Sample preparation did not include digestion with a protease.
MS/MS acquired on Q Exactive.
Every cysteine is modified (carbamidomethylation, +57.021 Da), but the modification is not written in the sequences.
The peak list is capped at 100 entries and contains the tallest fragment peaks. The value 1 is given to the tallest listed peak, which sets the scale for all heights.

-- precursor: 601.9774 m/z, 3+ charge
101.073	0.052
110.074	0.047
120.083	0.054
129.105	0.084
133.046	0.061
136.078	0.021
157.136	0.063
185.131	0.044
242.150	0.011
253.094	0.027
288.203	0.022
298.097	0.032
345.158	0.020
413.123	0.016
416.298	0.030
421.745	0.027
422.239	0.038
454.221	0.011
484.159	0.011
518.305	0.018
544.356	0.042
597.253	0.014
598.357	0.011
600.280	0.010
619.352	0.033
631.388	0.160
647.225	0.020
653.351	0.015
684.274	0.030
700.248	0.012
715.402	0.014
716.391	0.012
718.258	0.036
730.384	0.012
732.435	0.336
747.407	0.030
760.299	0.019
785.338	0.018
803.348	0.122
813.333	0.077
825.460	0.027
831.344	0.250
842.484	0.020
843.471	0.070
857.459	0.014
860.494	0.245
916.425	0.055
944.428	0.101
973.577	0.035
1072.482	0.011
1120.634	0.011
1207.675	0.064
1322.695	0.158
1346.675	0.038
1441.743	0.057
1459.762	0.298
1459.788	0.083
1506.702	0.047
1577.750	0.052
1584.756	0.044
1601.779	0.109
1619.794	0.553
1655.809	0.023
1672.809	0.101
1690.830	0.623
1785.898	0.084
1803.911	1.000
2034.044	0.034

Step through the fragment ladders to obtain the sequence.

Precursor at m/z 601.9774 and 3+, hence neutral mass 1802.910 Da.

Series: y; read from: C-terminus; start: water plus a proton (19.018):
y2 288.203: +269.185 = a gap that could be L/I + R
y3 416.298: +128.095 = K
y4 544.356: +128.058 = Q
y5 631.388: +87.032 = S
y6 732.435: +101.047 = T
y7 860.494: +128.059 = Q
y8 973.577: +113.083 = L/I
y9 1120.634: +147.057 = F
y10 1207.675: +87.041 = S
y11 1322.695: +115.020 = D
y12 1459.762: +137.067 = H
y13 1619.794: +160.032 = C(+57.02)
y14 1690.830: +71.036 = A
Last y -> MH+ (whole peptide): 113.09 = L/I

From a start of one proton (1.007), the b ions read from the N-terminal end:
b? 345.158: +344.151 = a gap that this step does not resolve
b? 684.274: +339.116 = a gap that this step does not resolve
b? 831.344: +147.070 = F
b? 944.428: +113.084 = L/I
b? 1072.482: +128.054 = Q
b? 1672.809: +600.327 = a gap that this step does not resolve
Spacing between the final b ion and MH+ minus water: 113.10 = L/I

Given the precursor mass, the b ion at 1672.809 and the y ion at 288.203 break bonds that are 156.09 apart: R

Matched peptide: IACHDSFIQTSQKRI. Calculated mass: 1802.910 Da. The mass differences alone cannot distinguish L from I.

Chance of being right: 0.99
Annotation:
288.20	y(2) +RI
416.30	y(3) +K
544.36	y(4) +Q
631.39	y(5) +S
732.44	y(6) +T
860.49	y(7) +Q
973.58	y(8) +I
1120.63	y(9) +F
1207.68	y(10) +S
1322.70	y(11) +D
1459.76	y(12) +H
730.38	y(12)(2+)
1619.79	y(13) +C
1690.83	y(14) +A
345.16	b(3) +IAC
684.27	b(6) +HDS
831.34	b(7) +F
944.43	b(8) +I
1072.48	b(9) +Q
1672.81	b(14)
715.40	y(6)-NH3
842.48	y(7)-H2O
843.47	y(7)-NH3
421.75	y(7)-H2O(2+)
422.24	y(7)-NH3(2+)
1441.74	y(12)-H2O
1601.78	y(13)-H2O
813.33	b(7)-H2O
803.35	a(7)
1803.91	precursor
242.15	IQ internal
253.09	HD internal
298.10	CH internal
413.12	CHD internal
484.16	ACHD internal